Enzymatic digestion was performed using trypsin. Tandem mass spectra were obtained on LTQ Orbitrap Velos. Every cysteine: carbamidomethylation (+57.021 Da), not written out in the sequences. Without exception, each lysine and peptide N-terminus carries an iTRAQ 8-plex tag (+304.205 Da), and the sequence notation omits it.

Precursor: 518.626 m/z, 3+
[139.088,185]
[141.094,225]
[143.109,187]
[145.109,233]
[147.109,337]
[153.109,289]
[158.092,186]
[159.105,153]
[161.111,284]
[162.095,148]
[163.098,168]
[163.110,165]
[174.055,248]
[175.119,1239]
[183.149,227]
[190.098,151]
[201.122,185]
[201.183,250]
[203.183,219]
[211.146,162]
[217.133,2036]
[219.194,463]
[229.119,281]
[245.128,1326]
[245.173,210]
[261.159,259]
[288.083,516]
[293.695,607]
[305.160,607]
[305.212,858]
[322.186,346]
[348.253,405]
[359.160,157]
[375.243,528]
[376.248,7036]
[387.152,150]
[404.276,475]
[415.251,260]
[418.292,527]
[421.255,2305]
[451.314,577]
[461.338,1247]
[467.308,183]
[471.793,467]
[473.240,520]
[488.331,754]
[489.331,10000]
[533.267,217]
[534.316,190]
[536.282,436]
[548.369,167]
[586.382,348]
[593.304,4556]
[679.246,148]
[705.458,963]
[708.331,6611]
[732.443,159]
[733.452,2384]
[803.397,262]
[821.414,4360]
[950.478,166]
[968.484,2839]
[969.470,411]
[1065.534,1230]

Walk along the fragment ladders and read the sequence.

The uncharged mass of the precursor at m/z 518.626 (3+) is 1552.856 Da.

y ladder, starting at 19.018 for water plus a proton, read from the C-terminus:
y1 175.119: +156.101 = R
y2 322.186: +147.067 = F
y3 421.255: +99.069 = V
y4 536.282: +115.027 = D
y5 593.304: +57.022 = G
y6 708.331: +115.027 = D
y7 821.414: +113.083 = L/I
y8 968.484: +147.070 = F
y9 1065.534: +97.050 = P
MH+ - last y ion: 488.33 = a gap that could be A + L/I, after taking off the terminal +304.21

b series, N-terminal residue first, counted from a proton (1.007):
b1 376.248: +375.241 = A with the terminal +304.21
b2 489.331: +113.083 = L/I
b3 586.382: +97.051 = P
b4 733.452: +147.070 = F

Answer: the peptide is ALPFLDGDVFR, with calculated mass 1552.856 Da. Caveat: nothing in these steps tells L from I.

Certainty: 99%
Fragment matches:
y1	175.119
y2	322.186
y3	421.255
y4	536.282
y5	593.304
y6	708.331
y7	821.414
y8	968.484
y9	1065.534
y9++	533.267
b1	376.248
b2	489.331
b3	586.382
b4	733.452
y1-NH3	158.092
y2-NH3	305.160
y7-H2O	803.397
y8-H2O	950.478
a1	348.253
a2	461.338
a4	705.458
LD-CO internal	201.122
PF-CO internal	217.133
LD internal	229.119
PF internal	245.128
FL internal	261.159
DGD internal	288.083
DGDV internal	387.152
PFLD internal	473.240
whole tag	305.212